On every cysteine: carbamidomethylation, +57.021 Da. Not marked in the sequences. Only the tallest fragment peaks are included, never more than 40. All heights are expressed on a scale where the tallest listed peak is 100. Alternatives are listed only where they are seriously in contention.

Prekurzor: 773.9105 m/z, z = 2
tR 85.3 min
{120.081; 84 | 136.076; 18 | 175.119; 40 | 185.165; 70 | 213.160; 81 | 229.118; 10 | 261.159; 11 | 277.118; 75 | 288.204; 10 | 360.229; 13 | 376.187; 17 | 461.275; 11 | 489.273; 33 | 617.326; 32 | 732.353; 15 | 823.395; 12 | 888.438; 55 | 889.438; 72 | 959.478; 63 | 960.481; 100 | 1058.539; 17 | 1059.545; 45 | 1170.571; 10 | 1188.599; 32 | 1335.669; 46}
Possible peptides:
1. VLFEVAGVDEELAR - 99%
PTMs: none; Backbone bonds with an ion: 10 of 13; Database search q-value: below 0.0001; Protein: 50S ribosomal protein L16 (rplP, A0ACD4B4L4); Residues: 102-115; Precursor neutral mass: 1545.806 Da; Residues whose order the peaks leave open: V1-L2, G7-V8, L12-A13
Ions assigned: 175.119: y1 +R; 617.326: y5; 732.353: y6 +D; 888.438: y8 +GV; 959.478: y9 +A; 1058.539: y10 +V; 213.160: b2 +VL; 360.229: b3 +F; 489.273: b4 +E; 1059.545: b10; 1188.599: b11 +E; 1170.571: b11-18; 185.165: a2; 461.275: a4; 229.118: EV internal; 261.159: LF internal; 277.118: FE internal; 376.187: FEV internal; 120.081: immonium F

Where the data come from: The sample is from Microbacterium sp. Sample details: strain: HG3. The digestion used trypsin. Spectrometer: Q Exactive HF.